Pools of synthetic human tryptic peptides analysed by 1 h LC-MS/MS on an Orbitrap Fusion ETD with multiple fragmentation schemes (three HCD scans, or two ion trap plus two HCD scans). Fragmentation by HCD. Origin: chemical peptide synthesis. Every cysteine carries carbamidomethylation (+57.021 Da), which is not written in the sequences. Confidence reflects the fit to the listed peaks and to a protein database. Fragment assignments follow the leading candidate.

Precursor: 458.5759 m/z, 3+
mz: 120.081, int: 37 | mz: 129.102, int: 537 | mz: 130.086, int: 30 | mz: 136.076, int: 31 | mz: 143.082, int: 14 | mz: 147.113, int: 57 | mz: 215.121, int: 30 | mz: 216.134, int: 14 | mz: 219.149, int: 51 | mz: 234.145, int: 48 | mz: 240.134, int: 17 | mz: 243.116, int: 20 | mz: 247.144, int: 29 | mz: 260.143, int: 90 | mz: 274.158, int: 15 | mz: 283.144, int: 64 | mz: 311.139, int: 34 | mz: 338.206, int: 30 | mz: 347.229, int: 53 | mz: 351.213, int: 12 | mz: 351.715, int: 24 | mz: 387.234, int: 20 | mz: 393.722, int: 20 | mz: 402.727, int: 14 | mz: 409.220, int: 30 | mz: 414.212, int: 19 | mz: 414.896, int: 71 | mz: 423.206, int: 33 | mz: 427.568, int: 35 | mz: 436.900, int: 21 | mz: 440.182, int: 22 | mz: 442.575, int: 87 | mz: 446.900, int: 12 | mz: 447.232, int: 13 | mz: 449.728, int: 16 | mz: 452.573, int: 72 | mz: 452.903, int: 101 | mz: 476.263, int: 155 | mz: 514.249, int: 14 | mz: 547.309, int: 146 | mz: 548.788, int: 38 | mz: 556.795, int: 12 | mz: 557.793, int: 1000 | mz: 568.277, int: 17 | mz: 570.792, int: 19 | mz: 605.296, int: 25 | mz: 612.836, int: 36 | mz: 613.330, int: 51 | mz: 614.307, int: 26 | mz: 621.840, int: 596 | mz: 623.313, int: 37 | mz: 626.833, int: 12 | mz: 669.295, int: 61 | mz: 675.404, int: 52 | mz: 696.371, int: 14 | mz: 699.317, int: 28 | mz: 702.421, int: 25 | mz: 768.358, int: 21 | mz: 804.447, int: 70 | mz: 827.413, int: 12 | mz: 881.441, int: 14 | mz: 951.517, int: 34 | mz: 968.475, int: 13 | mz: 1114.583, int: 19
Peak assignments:
147.113 y1 +K
234.145 y2 +S
347.229 y3 +L
547.309 y5 +AE
274.158 y5^2
675.404 y6 +K
338.206 y6^2
804.447 y7 +E
402.727 y7^2
951.517 y8 +F
1114.583 y9 +Y
557.793 y9^2
621.840 y10^2 +K
414.896 y10^3
260.143 b2 +MK
423.206 b3 +Y
699.317 b5 +FE
827.413 b6 +K
414.212 b6^2
449.728 b7^2 +A
514.249 b8^2 +E
570.792 b9^2 +L
614.307 b10^2 +S
129.102 y1-18
130.086 y1-17
216.134 y2-18
393.722 y7-18^2
548.788 y9-18^2
612.836 y10-18^2
613.330 y10-17^2
243.116 b2-17
452.573 precursor-18^3
452.903 precursor-17^3
283.144 YF-28 internal
311.139 YF internal
440.182 YFE internal
568.277 KYFE internal
120.081 imm(F)
136.076 imm(Y)
Likeliest peptide: MKYFEKAELSK
Reliability: 0.99
PTMs: none
Chemical formula: C63H100N14O18S
Calculated mass: 1372.7061 Da
Intensity explained: 82%
Precursor neutral mass: 1372.706 Da